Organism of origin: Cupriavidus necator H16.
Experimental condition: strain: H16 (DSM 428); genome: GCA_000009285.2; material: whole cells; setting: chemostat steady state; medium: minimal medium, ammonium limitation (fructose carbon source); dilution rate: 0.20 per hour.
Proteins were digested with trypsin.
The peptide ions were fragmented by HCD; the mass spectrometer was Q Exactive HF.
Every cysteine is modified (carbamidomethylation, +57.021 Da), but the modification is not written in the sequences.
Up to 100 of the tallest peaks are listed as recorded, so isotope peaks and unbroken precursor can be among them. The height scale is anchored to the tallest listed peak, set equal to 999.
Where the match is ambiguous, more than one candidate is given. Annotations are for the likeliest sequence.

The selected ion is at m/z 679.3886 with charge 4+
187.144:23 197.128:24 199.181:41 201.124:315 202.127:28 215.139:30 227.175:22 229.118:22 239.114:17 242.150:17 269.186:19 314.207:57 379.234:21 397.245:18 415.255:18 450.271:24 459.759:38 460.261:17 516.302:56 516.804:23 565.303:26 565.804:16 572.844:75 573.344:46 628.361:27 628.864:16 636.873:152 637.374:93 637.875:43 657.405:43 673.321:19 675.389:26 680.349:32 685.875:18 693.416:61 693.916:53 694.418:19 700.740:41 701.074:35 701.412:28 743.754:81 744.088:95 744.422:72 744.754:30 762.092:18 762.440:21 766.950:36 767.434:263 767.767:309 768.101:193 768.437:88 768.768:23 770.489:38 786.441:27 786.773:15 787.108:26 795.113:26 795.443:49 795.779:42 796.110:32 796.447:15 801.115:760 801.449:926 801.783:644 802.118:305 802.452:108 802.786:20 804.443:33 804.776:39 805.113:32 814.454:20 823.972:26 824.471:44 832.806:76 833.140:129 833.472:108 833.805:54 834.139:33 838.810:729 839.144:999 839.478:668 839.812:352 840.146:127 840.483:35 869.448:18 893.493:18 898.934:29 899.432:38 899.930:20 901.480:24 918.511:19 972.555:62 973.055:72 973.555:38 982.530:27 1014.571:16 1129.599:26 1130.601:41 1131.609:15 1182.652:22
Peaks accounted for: 187.144 LT-CO internal; 197.128 LT-H2O internal; 199.181 LL-CO internal; 201.124 b2; 202.127 b2+i; 215.139 LT internal; 227.175 LL internal; 242.150 LQ internal; 314.207 b3; 397.245 b4-H2O; 415.255 b4; 459.759 y9(2+); 460.261 y9(2+)+i; 516.302 y10(2+); 516.804 y10(2+)+i; 572.844 y11(2+); 573.344 y11(2+)+i; 628.361 y12-NH3(2+); 628.864 y12-NH3(2+)+i; 636.873 y12(2+); 637.374 y12(2+)+i; 637.875 y12(2+)+2i; 675.389 y6; 693.416 y13(2+); 693.916 y13(2+)+i; 694.418 y13(2+)+2i; 700.740 y19(3+); 701.074 y19(3+)+i; 701.412 y19(3+)+2i; 743.754 y20(3+); 744.088 y20(3+)+i; 744.422 y20(3+)+2i; 744.754 y20(3+)+3i; 766.950 y14(2+); 767.434 y21(3+); 767.767 y21(3+)+i; 768.101 y21(3+)+2i; 768.437 y21(3+)+3i; 801.115 y22(3+); 801.449 y22(3+)+i; 801.783 y22(3+)+2i; 802.118 y22(3+)+3i; 814.454 y8-NH3; 823.972 y15(2+); 824.471 y15(2+)+i; 838.810 y23(3+); 839.144 y23(3+)+i; 839.478 y23(3+)+2i; 839.812 y23(3+)+3i; 901.480 y9-NH3; 918.511 y9; 972.555 y18(2+); 973.055 y18(2+)+i; 973.555 y18(2+)+2i; 1014.571 y10-NH3; 1182.652 b11
Match: SLLTAERPSLNFLQLLSGVATATRR
Posterior probability: 0.99
PTMs: none; Formula: C119H204N36O36; Theoretical neutral mass: 2713.5239 Da; Precursor error: +0.5 ppm; Share of listed intensity explained: 84%; Organism: Cupriavidus necator; Neutral mass: 2713.525 Da; Order taken from the database: S1-L2, P8-L10, S17-V19, A20-R25